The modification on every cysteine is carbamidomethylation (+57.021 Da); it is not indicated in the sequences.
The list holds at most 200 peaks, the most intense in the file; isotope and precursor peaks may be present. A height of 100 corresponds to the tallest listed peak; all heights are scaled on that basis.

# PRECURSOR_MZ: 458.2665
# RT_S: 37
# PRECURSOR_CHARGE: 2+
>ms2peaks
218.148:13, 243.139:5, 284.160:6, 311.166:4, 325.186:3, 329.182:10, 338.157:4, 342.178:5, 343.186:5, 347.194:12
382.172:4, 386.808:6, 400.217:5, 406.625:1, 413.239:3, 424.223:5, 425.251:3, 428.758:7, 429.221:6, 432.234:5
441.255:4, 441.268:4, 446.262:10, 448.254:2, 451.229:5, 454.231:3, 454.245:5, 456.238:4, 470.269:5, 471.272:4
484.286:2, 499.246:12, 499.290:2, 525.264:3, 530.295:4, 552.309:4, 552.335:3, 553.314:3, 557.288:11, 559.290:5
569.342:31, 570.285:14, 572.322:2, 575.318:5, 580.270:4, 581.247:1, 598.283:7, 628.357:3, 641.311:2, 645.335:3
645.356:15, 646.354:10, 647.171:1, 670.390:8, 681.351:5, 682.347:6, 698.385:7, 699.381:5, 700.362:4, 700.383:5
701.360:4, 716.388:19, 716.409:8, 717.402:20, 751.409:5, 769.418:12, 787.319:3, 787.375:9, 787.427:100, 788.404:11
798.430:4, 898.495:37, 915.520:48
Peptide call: KAAAQVEAK
Estimated confidence: 0.99
Not ruled out: none
Modifications: none; Chemical formula: C39H70N12O13; Precursor error: -0.1 ppm; Share of listed intensity explained: 54%; Bonds covered: 7 of 8; Source protein: DUF1993 domain-containing protein (CCNA_03769, A0A0H3CD32); Location: 26-34; Specificity: one end was not made by the enzyme; Stretches of unproven order: A4-Q5
Identified fragments:
ion	m/z
y(2)	218.148
b(4)-17	325.186
y(3)-18	329.182
internal AAAQ	342.178
y(3)	347.194
y(4)	446.262
b(5)	470.269
b(6)-17	552.309
b(6)-17 isotope	553.314
y(5)-17	557.288
b(6)	569.342
y(6)	645.356
y(6) isotope	646.354
a(7)	670.390
b(7)-17	681.351
b(7)	698.385
y(7)	716.388
b(8)-18	751.409
b(8)	769.418
y(8)	787.427
precursor	915.520

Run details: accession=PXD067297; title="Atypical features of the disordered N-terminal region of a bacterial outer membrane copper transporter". Sample: Caulobacter vibrioides NA1000. Sample details: strain: NA1000; medium: PYE. For digestion, trypsin was used. Measured on timsTOF Pro.